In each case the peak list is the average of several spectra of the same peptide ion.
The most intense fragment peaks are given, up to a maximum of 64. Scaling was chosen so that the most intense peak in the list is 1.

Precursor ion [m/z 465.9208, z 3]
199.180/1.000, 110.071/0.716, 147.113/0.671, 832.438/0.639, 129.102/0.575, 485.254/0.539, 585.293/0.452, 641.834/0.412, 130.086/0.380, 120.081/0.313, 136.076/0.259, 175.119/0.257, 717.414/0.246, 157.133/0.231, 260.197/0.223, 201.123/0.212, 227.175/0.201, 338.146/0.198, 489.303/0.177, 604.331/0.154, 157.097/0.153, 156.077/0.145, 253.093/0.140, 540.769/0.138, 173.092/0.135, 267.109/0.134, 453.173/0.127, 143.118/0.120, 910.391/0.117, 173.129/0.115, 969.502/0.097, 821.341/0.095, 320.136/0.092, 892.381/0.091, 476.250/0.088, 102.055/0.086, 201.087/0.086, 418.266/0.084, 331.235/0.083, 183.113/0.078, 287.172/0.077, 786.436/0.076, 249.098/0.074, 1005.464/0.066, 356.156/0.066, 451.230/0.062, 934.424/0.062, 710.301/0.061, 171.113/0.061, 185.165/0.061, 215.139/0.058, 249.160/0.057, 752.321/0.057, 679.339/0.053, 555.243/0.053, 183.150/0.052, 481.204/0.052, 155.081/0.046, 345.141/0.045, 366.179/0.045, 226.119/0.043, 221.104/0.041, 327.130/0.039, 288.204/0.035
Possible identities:
#1 LLAEHN[Deamidated]LDASAIK | very strong, 99%
PTMs: deamidation on N6
Theoretical neutral mass: 1394.7405 Da
Matched intensity: 74%
Organism: Escherichia coli
Fragment matches: a(2) = 199.180; imm(H) = 110.071; y(1) = 147.113; y(8) = 832.438; y(1)-H2O = 129.102; y(9)^2 = 485.254; y(11)^2 = 585.293; y(12)^2 = 641.834; y(1)-NH3 = 130.086; y(7) = 717.414; y(2) = 260.197; y(4)-NH3^2 = 201.123; b(2) = 227.175; internal AEH = 338.146; y(5) = 489.303; y(6) = 604.331; internal HN[Deamidated] = 253.093; y(10)-H2O^2 = 540.769; internal AE-CO = 173.092; internal EH = 267.109; internal AEHN[Deamidated] = 453.173; y(9) = 969.502; internal AEH-H2O = 320.136; y(9)-H2O^2 = 476.250; imm(E) = 102.055; internal AE = 201.087; y(4) = 418.266; y(3) = 331.235; internal EH-H2O = 249.098; internal LAEH = 451.230; b(6) = 679.339; internal HN[Deamidated]LD = 481.204; internal DASA = 345.141; internal HN[Deamidated]L = 366.179

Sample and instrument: Species sampled: Escherichia coli. Fragmentation technique: HCD.